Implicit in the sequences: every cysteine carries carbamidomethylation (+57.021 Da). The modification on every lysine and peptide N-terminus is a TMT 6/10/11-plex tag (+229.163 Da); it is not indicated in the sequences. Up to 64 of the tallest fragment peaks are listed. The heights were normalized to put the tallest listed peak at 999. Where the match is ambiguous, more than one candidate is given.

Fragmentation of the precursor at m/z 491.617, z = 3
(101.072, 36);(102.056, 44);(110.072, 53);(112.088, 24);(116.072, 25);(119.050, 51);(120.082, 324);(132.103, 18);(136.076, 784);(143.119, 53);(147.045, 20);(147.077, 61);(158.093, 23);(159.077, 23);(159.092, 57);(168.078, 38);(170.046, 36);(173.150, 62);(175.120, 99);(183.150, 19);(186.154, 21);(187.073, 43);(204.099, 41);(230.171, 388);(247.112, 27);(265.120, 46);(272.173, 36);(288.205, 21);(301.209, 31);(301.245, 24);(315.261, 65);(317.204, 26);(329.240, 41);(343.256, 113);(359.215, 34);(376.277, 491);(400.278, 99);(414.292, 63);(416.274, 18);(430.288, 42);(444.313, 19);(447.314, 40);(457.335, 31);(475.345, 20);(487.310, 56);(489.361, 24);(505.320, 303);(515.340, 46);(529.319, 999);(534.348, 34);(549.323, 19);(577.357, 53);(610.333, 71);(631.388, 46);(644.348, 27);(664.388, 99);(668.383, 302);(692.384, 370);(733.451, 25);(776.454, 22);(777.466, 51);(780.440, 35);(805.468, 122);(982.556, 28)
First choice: IADYIYEK
Assignment confidence: 0.99
Chemical formula: C64[13C]8H111N11[15N]2O19
Intensity explained: 67%
Bonds covered: 7 of 7
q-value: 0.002
Source protein: Tol-Pal system protein TolB (tolB, Q0K7W5)
Position in protein: 175-182
Organism: Cupriavidus necator
Neutral mass: 1471.829 Da
Order not shown by the fragments: none
Assigned peaks:
m/z 102.06: immonium E
m/z 136.08: immonium Y
m/z 159.08: int AD-CO
m/z 187.07: int AD
m/z 230.17: whole tag
m/z 315.26: a1
m/z 343.26: b1
m/z 376.28: y1
m/z 414.29: b2
m/z 487.31: y2-H2O
m/z 505.32: y2
m/z 529.32: b3
m/z 664.39: a4
m/z 668.38: y3
m/z 692.38: b4
m/z 805.47: b5

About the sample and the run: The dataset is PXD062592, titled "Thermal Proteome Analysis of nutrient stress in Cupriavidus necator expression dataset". Sample: Cupriavidus necator H16. Digestion: trypsin. Spectra were acquired on Q Exactive. The peak lists were processed by MaxQuant, which moves fragments of known charge to their 1+ m/z.